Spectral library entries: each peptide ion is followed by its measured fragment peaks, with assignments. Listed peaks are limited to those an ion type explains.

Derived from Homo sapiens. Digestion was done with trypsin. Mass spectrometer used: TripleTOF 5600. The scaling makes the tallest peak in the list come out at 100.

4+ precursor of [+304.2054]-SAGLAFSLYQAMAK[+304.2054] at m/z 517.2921
129.064	11	internal-AG
136.077	54	imm Y
219.113	13	internal-AF
235.108	10	internal-FS
292.128	17	internal-YQ
305.209	27	intact tag
363.165	12	internal-YQA
392.239	11	b1
451.315	72	y1
463.275	19	b2
520.302	100	b3
522.358	85	y2
633.389	56	b4
653.392	26	y3
704.422	56	b5
724.428	13	y4
835.471	5	y5-NH3
852.472	5	y5
920.506	6	b7-H2O
1033.591	8	b8-H2O
1051.592	5	b8
Posterior probability: 0.99

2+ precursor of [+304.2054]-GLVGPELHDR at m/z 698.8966
110.073	6	imm H
158.090	4	y1-NH3
175.121	21	y1
284.126	3	internal-GPE
305.215	3	intact tag
362.233	15	b1
410.174	4	y3-NH3
447.320	9	a2
475.315	15	b2
540.286	8	y4
546.392	4	a3
574.381	6	b3
690.384	4	p-NH3^2
766.377	3	y6
823.404	10	y7
857.513	3	b6
922.472	10	y8
1035.557	3	y9
1222.679	3	b9
1396.782	100	p
Posterior probability: 0.99

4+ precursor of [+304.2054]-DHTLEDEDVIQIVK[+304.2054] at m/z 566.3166
110.072	12	imm H
214.156	11	internal-IQ-CO
242.151	12	internal-IQ
279.148	11	b2^2
320.668	14	b3-H2O^2
329.677	15	b3^2
360.105	9	internal-DED
420.236	36	b1
450.745	14	b5^2
451.318	100	y1
508.259	19	b6^2
550.387	69	y2
557.300	13	b2
658.352	14	b3
663.460	20	y3
679.820	15	b9^2
774.492	7	y4-NH3
1259.570	63	b8
1330.645	8	a9
1358.664	4	b9
Posterior probability: 0.99

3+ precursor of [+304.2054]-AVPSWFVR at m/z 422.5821
158.092	10	y1-NH3
159.092	30	imm W
175.122	19	y1
305.212	21	intact tag
348.254	12	a1
376.249	100	b1
396.215	9	y6^2
475.309	17	b2
607.328	16	y4
694.366	17	y5
773.422	3	y6-H2O
774.403	7	y6-NH3
791.419	19	y6
Posterior probability: 0.98

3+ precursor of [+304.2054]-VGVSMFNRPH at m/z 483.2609
110.074	85	imm H
156.079	23	y1
235.118	33	y2-H2O
253.129	33	y2
305.210	85	intact tag
376.291	16	a1
404.280	93	b1
461.300	100	b2
477.257	29	p-H2O^3
670.340	39	y5
801.368	13	y6
Posterior probability: 0.98